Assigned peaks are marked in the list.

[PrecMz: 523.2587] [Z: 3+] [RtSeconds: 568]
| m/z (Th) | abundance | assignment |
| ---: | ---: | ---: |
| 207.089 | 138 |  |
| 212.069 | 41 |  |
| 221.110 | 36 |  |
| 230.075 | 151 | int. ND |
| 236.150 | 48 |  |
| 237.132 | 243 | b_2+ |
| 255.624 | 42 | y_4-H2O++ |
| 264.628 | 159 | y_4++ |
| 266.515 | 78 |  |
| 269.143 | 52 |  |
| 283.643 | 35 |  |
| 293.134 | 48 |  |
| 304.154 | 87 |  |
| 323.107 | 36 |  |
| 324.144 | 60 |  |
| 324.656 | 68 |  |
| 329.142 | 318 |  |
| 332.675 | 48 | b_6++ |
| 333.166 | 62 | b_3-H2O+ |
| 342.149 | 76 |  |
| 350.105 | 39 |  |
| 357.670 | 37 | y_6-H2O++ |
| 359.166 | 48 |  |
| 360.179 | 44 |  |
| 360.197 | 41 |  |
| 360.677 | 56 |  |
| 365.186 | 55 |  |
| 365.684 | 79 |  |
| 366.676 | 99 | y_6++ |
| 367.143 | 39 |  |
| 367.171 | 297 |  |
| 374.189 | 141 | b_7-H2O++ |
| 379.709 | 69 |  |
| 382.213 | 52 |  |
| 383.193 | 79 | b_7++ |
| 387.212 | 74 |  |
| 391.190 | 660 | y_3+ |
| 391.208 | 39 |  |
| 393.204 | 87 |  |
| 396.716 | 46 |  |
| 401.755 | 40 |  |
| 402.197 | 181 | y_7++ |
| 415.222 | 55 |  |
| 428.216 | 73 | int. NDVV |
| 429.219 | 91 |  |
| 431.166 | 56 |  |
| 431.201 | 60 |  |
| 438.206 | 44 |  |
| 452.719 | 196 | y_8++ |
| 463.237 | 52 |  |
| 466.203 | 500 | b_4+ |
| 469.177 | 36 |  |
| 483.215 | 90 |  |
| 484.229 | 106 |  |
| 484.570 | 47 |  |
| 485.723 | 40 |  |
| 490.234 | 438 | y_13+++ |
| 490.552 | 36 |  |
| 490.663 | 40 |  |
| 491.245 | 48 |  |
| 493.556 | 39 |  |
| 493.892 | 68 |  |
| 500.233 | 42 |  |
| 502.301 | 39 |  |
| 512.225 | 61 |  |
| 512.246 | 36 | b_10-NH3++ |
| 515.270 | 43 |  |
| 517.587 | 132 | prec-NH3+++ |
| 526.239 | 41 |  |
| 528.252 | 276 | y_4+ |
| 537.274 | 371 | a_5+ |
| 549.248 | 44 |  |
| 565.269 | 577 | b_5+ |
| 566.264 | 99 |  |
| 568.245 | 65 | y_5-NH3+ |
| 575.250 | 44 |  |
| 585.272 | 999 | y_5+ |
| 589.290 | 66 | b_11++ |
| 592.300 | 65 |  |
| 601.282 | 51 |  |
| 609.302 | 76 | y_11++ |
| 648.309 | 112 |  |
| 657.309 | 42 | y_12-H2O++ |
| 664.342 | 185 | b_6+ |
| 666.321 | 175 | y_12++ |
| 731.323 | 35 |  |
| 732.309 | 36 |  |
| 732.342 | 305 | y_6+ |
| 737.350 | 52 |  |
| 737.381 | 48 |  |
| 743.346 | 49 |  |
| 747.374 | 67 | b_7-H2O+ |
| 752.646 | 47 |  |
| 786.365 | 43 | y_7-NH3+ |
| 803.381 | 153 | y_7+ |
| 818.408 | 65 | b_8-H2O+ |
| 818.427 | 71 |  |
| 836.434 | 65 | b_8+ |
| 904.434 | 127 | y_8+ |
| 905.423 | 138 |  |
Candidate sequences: {"VHNDVVTAFGHSER": 0.99}
Modified residues: none
Monoisotopic mass: 1566.7539 Da
Precursor error: +0.2 ppm
Explained intensity: 62%
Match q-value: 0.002
Protein match: photosystem I (psaB, D9IXI4)
Peptide ends: one end was not made by the enzyme
Order not shown by the fragments: S12-R14

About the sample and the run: The biological source of the sample is Chromera velia. Cryo-EM structural study of Photosystem I from the alga Chromera velia, which binds superoxide dismutases as subunits. Mass spectrometry of excised gel spots was used to identify proteins and examine N-glycosylation, including PNGase F deglycosylation of PsaS1. Gel spots excised, reduced (TCEP), alkylated (iodoacetamide), trypsin in-gel digestion; part of PsaS1 deglycosylated with PNGase F. EvoSep One, PepSep C18 15 cm, 44 min gradient, timsTOF SCP, DDA-PASEF. Conditions of this sample: extract: in-gel tryptic digest. Digestion protease: trypsin. MS instrument: timsTOF SCP.